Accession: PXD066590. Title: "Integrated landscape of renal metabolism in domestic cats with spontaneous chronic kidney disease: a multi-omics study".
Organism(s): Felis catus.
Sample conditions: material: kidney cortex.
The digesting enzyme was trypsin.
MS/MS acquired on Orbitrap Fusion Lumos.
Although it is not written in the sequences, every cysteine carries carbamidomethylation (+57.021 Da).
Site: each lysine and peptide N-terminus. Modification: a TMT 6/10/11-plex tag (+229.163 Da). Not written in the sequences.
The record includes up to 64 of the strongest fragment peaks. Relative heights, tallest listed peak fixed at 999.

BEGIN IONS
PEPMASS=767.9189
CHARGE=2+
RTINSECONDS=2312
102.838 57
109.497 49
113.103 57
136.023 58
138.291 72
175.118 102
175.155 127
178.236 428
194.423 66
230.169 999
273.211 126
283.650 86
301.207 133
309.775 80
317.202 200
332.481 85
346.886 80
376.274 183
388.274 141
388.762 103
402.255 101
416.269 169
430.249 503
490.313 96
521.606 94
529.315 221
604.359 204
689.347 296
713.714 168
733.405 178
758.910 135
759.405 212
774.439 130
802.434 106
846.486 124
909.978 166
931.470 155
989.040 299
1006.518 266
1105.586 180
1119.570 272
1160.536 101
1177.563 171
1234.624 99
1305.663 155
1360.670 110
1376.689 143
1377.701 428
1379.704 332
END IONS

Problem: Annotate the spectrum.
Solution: 376.274: y1 +K; 490.313: y2 +N; 604.359: y3 +N; 733.405: y4 +E; 846.486: y5 +I; 1006.518: y6 +C; 1105.586: y7 +V; 1234.624: y8 +E; 301.207: b1 +A; 430.249: b2 +E; 529.315: b3 +V; 689.347: b4 +C; 802.434: b5 +I; 931.470: b6 +E; 273.211: a1; 402.255: a2; 774.439: a5; 758.910: prec-H2O++; 759.405: prec-NH3++; 230.169: intact tag

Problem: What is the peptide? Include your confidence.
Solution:
1. AEVCIENNK - firm, 99%